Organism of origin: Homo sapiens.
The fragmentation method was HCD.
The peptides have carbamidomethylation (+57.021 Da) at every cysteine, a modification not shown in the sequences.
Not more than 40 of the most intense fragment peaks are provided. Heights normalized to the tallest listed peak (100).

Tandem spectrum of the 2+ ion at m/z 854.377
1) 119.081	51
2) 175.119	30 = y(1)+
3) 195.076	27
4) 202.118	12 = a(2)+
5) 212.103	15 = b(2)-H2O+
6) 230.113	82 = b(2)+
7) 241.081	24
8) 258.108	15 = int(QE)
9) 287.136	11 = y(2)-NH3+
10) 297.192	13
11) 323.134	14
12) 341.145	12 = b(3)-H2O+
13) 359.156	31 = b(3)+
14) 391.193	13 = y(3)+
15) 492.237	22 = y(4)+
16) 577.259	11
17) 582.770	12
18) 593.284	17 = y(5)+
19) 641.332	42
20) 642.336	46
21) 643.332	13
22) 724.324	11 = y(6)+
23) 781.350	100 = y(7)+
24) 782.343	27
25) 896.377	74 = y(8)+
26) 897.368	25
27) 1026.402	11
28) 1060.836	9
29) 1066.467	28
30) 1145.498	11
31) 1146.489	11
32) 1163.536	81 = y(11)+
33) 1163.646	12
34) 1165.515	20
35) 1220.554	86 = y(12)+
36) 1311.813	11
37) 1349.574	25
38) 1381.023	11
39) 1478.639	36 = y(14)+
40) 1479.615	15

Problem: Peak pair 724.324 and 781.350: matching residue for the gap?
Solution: The separation is 57.026, consistent with glycine (G) at residue mass 57.021.

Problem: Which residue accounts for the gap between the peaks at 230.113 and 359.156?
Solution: The residue matching the gap of 129.043 is glutamate (E), residue mass 129.043.

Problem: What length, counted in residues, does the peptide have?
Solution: Residue count: 16.

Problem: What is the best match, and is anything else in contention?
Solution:
#1 TQEEGPGIDGMTTSER - 99%

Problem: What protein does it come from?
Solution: Symplekin (SYMPK, Q92797), residues 20 to 35.

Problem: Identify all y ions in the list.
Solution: y1, y3, y4, y5, y6, y7, y8, y11, y12 and y14.

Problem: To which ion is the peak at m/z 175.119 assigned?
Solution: At m/z 175.119 the ion is y(1)+, which denotes the last residue (R), charge 1+.

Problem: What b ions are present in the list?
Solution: b2 and b3.